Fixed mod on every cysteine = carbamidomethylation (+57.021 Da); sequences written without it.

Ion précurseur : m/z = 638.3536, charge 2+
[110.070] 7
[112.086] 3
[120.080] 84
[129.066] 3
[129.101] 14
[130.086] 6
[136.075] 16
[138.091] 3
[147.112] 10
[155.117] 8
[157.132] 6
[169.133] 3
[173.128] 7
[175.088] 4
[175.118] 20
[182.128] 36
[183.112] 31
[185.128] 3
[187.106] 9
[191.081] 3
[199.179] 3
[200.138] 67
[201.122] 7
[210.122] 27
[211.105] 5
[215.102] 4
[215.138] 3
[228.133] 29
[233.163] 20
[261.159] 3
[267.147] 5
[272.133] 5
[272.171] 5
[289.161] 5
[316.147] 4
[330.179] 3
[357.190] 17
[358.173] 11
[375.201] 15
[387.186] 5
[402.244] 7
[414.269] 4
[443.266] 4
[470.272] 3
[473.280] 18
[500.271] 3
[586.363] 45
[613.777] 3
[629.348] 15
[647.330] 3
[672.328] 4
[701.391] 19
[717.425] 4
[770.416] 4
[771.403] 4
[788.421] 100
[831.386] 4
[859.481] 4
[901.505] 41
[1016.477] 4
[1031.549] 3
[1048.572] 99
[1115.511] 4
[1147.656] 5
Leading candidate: QVFISDIALNR
ID confidence: very high
Runners-up: none close
Monoisotopic mass: 1274.6983 Da; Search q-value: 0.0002; Source protein: Inhibitor of Bruton tyrosine kinase (IBTK, Q9P2D0); Residues: 437-447; Species: Homo sapiens; Precursor neutral mass: 1274.693 Da; Stretches of unproven order: Q1-V2
Annotation: imm(R-NH3) 112.086; imm(F) 120.080; int IA-CO 157.132; int IS-CO 173.128; y1 175.118; int IS-H2O 183.112; int IA 185.128; a2 200.138; int IS 201.122; b2-H2O 210.122; b2-NH3 211.105; b2 228.133; int FI-CO 233.163; int FI 261.159; y2-NH3 272.133; y2 289.161; int ISD 316.147; b3-H2O 357.190; b3-NH3 358.173; b3 375.201; int SDIA 387.186; y3 402.244; b4-H2O 470.272; y4 473.280; y5 586.363; parent-H2O++ 629.348; b6-H2O 672.328; y6 701.391; y7-H2O 770.416; y7 788.421; y8 901.505; y9-NH3 1031.549; y9 1048.572

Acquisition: Sample origin: Homo sapiens. The sample: strain: A549; material: cell lysate immunoprecipitate; extract: anti-FLAG immunoprecipitation. The proteins had been digested by trypsin. The spectra come from Orbitrap Exploris 480, and fragmentation was by HCD.